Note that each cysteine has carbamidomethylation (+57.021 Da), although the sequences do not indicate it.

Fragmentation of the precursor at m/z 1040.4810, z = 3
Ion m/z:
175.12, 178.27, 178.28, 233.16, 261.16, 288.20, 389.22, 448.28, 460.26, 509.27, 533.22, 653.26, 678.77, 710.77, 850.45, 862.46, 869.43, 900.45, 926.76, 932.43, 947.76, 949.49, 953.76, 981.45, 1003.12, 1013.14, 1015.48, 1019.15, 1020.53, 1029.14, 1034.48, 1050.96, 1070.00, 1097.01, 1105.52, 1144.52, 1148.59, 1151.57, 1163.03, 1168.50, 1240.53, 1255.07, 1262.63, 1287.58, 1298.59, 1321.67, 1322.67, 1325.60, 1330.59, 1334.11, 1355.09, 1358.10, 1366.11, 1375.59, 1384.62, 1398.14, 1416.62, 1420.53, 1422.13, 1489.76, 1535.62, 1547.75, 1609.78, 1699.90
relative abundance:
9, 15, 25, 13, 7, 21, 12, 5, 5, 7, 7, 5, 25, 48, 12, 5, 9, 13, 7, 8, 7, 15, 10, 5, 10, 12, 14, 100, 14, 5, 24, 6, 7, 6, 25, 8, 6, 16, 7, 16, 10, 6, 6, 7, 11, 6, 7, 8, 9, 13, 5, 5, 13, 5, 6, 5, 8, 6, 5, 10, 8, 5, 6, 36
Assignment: LFQASTM[+15.9949]DAASQDPIGGLNQASGTSLSEIR with a calcium ion in place of two protons (+37.947 Da); the site is not settled
Chance of being right: 90%
Taxon: Saccharomyces cerevisiae | Measured neutral mass: 3118.421 Da
Explained peaks:
175.12  y1
233.16  a2
261.16  b2
288.20  y2
389.22  b3
460.26  b4
850.45  y17^2
862.46  y8
949.49  y9
953.76  y28^3
1019.15  precursor-64^3
1020.53  y10
1034.48  y20^2
1070.00  y21^2
1097.01  y22-17^2
1105.52  y22^2
1148.59  y11
1163.03  y23^2
1262.63  y12
1298.59  y26-64^2
1330.59  y26^2
1334.11  y27-64^2
1366.11  y27^2
1420.53  b13
1489.76  y15
1699.90  y17

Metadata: The analysed material came from Saccharomyces cerevisiae. Conditions of this sample: run type: fraction series; material: purified MCM2-7 double hexamer-Sld3/Sld7 protein complex; treatment: BS3 crosslinking; dose: 5 mM BS3; extract: tryptic peptides, size exclusion enriched crosslinked peptides; fraction: SEC fraction 8. Digestion of the proteins employed trypsin. Recorded on Orbitrap Fusion Lumos.